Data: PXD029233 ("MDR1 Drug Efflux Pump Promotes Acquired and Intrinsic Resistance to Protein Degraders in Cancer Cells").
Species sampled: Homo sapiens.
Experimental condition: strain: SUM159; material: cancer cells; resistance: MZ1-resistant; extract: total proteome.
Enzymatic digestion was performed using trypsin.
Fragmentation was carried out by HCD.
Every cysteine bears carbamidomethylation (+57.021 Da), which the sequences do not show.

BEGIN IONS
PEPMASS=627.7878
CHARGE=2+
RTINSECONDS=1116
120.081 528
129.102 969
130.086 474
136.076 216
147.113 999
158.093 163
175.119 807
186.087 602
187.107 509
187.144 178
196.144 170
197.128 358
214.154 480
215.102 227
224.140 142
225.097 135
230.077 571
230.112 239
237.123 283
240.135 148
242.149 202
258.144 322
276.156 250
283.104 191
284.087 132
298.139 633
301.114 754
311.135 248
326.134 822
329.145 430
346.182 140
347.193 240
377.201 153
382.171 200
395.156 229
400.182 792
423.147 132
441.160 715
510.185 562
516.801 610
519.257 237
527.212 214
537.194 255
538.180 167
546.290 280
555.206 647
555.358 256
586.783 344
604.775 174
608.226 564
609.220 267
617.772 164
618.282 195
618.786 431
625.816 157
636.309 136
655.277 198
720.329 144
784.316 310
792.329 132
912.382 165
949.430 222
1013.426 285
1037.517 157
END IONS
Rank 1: QLTQEM[Oxidation]MTEK (prob. 60%); or QLTQEMM[Oxidation]TEK (prob. 40%)
The peaks do not settle the modification site.
From protein: Kinectin (KTN1, Q86UP2); Location: 357-366; Species: Homo sapiens; Observed mass: 1253.561 Da
Matched peaks, taking the likeliest candidate: 147.113 -> y1, 129.102 -> y1-H2O, 214.154 -> a2, 130.086 -> y1-NH3, 618.786 -> precursor-H2O++, 258.144 -> y2-H2O, 784.316 -> y6, 1013.426 -> y8, 276.156 -> y2, 949.430 -> y8-CH4SO, 242.149 -> b2, 655.277 -> y5, 912.382 -> y7, 377.201 -> y3, 224.140 -> b2-H2O